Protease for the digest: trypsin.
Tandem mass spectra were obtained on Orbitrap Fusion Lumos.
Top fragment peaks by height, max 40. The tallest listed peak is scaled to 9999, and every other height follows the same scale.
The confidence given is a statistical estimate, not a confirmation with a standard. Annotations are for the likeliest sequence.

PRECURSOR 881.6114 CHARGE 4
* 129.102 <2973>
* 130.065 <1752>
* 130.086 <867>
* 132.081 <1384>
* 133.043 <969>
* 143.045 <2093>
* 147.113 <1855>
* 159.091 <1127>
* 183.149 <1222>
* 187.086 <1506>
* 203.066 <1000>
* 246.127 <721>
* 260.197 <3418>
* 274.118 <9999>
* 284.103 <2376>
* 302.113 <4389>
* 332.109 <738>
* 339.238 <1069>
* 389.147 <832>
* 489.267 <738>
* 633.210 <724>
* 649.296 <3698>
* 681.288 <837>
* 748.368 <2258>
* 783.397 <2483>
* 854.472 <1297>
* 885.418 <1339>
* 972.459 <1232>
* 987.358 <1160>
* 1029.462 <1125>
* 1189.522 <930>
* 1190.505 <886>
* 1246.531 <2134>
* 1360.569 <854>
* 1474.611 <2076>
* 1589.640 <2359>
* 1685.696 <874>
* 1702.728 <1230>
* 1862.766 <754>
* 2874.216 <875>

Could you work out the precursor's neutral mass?
Mass (neutral) 3522.416 Da, computed as (m/z − 1.00728) × 4.

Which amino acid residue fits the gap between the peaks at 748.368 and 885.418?
The gap equals 137.050 and corresponds to histidine (H), which has a residue mass of 137.059.

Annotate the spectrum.
147.113: y1
260.197: y2
489.267: y4
649.296: y5
748.368: y6
885.418: y7
972.459: y8
1189.522: y10
1246.531: y11
1360.569: y12
1474.611: y13
1589.640: y14
1702.728: y15
1862.766: y16
302.113: b2
389.147: b3
633.210: b5
129.102: y1-H2O
130.086: y1-NH3
1685.696: y15-NH3
2874.216: y25-NH3
284.103: b2-H2O
274.118: a2
203.066: int. SD
332.109: int. SDE
339.238: int. PIK
133.043: C(cam) immonium
159.091: W immonium

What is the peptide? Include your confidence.
DWSDEPIKEC(cam)GTNEC(cam)LDNNGGC(cam)SHVC(cam)NDLK
Probability: 0.99
Runners-up: -

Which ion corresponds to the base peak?
That peak, m/z 274.118, is a2: the first 2 residues (DW), charge 1+, minus CO.

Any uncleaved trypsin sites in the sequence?
1 missed, following K8.

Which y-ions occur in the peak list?
y1, y2, y4, y5, y6, y7, y8, y10, y11, y12, y13, y14, y15 and y16.

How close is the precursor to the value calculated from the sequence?
The computed m/z is 881.6118; the error is therefore -0.4 ppm.